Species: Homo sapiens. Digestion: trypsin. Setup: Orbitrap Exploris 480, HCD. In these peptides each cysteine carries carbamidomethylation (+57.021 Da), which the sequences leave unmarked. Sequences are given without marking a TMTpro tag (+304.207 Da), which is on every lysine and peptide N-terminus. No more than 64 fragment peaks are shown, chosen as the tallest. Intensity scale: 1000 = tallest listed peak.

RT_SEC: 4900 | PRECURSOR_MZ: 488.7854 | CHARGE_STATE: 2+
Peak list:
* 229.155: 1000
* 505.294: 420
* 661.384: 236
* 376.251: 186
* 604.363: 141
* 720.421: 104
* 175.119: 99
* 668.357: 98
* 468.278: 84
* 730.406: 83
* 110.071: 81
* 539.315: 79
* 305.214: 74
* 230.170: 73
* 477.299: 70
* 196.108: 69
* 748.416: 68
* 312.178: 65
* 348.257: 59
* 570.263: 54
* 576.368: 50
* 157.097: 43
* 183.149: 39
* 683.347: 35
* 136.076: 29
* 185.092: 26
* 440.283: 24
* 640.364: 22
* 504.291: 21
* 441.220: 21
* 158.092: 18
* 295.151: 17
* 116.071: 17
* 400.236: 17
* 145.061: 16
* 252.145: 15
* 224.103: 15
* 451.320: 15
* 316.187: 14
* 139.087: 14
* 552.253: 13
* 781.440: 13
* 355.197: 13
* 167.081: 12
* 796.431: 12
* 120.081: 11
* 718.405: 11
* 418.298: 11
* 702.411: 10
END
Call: AEVGSPL, fairly high
Theoretical neutral mass: 975.5562 Da
Share of listed intensity explained: 70%
Bonds covered: 5 of 6
Precursor neutral mass: 975.556 Da
Identified fragments: 229.155 (y2+) | 316.187 (y3+) | 376.251 (b1+) | 505.294 (b2+) | 604.363 (b3+) | 661.384 (b4+) | 748.416 (b5+) | 355.197 (y4-H2O+) | 730.406 (b5-H2O+) | 348.257 (a1+) | 477.299 (a2+) | 576.368 (a3+) | 720.421 (a5+) | 145.061 (internal GS) | 157.097 (internal VG) | 167.081 (internal SP-H2O) | 185.092 (internal SP) | 305.214 (intact tag)